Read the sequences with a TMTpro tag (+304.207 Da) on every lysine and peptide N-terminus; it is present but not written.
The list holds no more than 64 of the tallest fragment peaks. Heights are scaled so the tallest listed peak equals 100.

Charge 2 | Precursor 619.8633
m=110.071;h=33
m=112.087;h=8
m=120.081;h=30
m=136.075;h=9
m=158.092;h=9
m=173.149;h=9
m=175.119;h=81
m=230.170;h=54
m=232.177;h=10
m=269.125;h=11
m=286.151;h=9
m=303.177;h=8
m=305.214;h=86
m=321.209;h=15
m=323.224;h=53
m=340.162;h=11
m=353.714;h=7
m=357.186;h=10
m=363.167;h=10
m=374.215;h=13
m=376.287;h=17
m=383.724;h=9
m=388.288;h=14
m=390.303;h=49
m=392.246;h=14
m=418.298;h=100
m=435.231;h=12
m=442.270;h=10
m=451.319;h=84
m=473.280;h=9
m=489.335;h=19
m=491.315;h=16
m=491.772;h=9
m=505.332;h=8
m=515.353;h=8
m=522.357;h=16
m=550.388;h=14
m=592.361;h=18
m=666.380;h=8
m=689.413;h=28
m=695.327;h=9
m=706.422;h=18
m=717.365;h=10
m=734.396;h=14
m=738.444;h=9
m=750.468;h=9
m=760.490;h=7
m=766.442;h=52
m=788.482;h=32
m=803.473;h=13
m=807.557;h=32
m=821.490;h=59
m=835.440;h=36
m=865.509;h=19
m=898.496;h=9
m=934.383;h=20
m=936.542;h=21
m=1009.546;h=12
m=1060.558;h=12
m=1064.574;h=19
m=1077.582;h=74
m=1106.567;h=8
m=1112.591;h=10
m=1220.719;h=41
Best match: VTNFVAQR
Probability correct: 0.99
Other contenders: none
PTMs: only the fixed ones | Precursor mass error: +1.4 ppm | Share of listed intensity explained: 31% | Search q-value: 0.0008 | Protein match: TGF-beta-activated kinase 1 and MAP3K7-binding protein 1 (Tab1, Q8CF89) | Protein positions: 76-83 | Organism: Mus musculus | Neutral mass: 1237.712 Da
Peaks accounted for:
m/z 112.087: R-NH3 immonium
m/z 120.081: F immonium
m/z 158.092: y1-NH3
m/z 175.119: y1
m/z 286.151: y2-NH3
m/z 303.177: y2
m/z 305.214: tag ion
m/z 357.186: y3-NH3
m/z 363.167: internal TNF
m/z 374.215: y3
m/z 376.287: a1
m/z 473.280: y4
m/z 505.332: b2
m/z 717.365: y6-NH3
m/z 734.396: y6
m/z 738.444: a4
m/z 766.442: b4
m/z 835.440: y7
m/z 865.509: b5
m/z 936.542: b6

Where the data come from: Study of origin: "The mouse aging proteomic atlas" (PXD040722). Material from Mus musculus was analysed. Sample conditions: strain: C57BL/6J; genotype: wild type; mixed in run: ages 6, 15, 24 and 30 months. Digestion enzyme: trypsin. Acquisition was done on Orbitrap Fusion Lumos.